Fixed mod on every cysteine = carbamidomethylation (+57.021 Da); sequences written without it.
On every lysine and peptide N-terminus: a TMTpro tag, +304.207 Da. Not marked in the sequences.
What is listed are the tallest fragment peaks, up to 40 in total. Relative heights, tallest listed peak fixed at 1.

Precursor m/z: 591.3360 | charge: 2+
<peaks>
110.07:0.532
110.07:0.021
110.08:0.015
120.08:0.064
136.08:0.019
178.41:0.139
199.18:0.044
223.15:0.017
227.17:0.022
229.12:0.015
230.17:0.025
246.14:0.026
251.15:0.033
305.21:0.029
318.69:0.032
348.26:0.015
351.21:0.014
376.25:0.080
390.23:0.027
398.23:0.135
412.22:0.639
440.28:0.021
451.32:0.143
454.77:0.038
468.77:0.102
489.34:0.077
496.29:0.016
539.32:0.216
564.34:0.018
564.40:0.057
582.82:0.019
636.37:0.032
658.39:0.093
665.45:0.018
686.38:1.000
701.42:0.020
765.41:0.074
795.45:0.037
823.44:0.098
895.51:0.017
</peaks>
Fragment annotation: 246.14 [y2 +LN], 496.29 [y4 +HL], 376.25 [b1 +A], 539.32 [b2 +Y], 686.38 [b3 +F], 823.44 [b4 +H], 412.22 [b4++], 468.77 [b5++ +L], 229.12 [y2-NH3], 348.26 [a1], 658.39 [a3], 795.45 [a4], 582.82 [precursor-NH3++], 199.18 [LL-CO internal], 223.15 [HL-CO internal], 227.17 [LL internal], 251.15 [HL internal], 110.07 [H immonium], 120.08 [F immonium], 136.08 [Y immonium], 305.21 [intact tag]
Matches:
1. AYFHLLN (0.85)
2. something unlisted (0.15)
Bonds covered: 5 of 6; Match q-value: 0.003; Observed mass: 1180.657 Da; Termini: one end was not made by the enzyme; Order taken from the database: L6-N7

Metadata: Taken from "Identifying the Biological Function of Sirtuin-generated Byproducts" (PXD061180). Derived from Homo sapiens. Sample details: strain: HCT116; material: cell lysate; extract: soluble fraction after 48-58 °C heat gradient; multiplexed treatments: water control, O-acetyl-ADP-ribose, ADP-ribose, nicotinamide, NAD, AMP (1 mM each). Protease: trypsin. MS/MS on Orbitrap Fusion Lumos, fragmentation by HCD.